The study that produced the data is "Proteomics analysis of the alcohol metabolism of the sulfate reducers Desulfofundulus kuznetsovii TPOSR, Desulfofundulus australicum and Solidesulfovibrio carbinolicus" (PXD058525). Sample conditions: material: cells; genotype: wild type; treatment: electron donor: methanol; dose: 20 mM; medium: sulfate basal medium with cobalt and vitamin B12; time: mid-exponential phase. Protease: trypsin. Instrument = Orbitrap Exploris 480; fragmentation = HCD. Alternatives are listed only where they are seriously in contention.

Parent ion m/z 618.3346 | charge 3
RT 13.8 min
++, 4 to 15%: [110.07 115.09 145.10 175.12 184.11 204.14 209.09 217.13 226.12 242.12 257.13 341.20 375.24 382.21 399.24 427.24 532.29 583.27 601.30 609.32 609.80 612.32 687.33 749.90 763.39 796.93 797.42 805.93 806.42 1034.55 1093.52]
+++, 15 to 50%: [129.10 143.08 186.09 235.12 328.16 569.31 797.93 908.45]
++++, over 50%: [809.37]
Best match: NKPH(+15.99)VNIGTIGHIDHGK 0.30; or NKP(+15.99)HVNIGTIGHIDHGK 0.10
Observed mass: 1851.982 Da
Peak identities (top candidate): imm(H) = 110.07, y1-H2O = 129.10, y2 = 204.14, b2-NH3 = 226.12, y3 = 341.20, y5 = 569.31, y7 = 763.39, y15-H2O^2+ = 796.93, y15-NH3^2+ = 797.42, y15^2+ = 805.93, y10 = 1034.55